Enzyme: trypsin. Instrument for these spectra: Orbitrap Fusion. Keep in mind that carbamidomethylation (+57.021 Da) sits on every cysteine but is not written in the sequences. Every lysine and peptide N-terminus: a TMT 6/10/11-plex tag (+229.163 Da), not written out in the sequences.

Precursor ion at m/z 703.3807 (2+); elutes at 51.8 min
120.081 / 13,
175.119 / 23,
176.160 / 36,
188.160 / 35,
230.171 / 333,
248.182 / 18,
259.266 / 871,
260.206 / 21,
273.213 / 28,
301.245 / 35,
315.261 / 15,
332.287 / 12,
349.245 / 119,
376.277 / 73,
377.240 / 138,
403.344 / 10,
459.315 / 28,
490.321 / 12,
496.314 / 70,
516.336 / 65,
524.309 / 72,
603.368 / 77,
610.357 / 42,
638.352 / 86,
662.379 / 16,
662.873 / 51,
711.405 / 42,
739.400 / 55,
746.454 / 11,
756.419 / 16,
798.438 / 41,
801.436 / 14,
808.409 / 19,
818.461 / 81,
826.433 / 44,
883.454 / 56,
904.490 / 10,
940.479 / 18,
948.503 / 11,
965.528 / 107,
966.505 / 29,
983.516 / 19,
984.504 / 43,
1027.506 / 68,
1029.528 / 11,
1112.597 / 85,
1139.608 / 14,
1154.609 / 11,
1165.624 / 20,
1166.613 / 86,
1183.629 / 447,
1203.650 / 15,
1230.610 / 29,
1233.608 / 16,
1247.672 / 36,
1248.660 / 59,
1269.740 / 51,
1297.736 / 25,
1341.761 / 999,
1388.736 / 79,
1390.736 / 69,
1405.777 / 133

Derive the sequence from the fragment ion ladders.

The precursor ion at m/z 703.3807 carries charge 2+, so its neutral mass is 1404.747 Da.

Starting from a proton (1.007), the b series reads from the N-terminus:
b1 377.240: +376.233 = F with the terminal +229.16
b2 524.309: +147.069 = F
b3 638.352: +114.043 = N
b4 739.400: +101.048 = T
b5 826.433: +87.033 = S
b6 883.454: +57.021 = G
Beyond the last b ion, up to the whole peptide (MH+, less water): 504.29 = a gap that could be K(+229.16) + M(+15.99)

These singly charged ions give only part of the sequence: FFNTSG{504.29}.

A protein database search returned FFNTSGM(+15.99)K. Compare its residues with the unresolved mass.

504.29: M(+15.99)K(+229.16), 504.293 by calculation
Its calculated mass is 1404.748 Da, and the precursor gives 1404.747.

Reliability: 99%
Annotated peaks: 230.171 [intact tag]; 377.240 [b1]; 349.245 [a1]; 965.528 [y7-CH4SO]; 638.352 [b3]; 818.461 [y6-CH4SO]; 603.368 [y4-CH4SO]; 376.277 [y1]; 524.309 [b2]; 496.314 [a2]; 516.336 [y3-CH4SO]; 883.454 [b6]; 739.400 [b4]; 826.433 [b5]; 711.405 [a4]; 610.357 [a3]; 798.438 [a5]; 459.315 [y2-CH4SO]; 120.081 [immonium F]; 1029.528 [y7]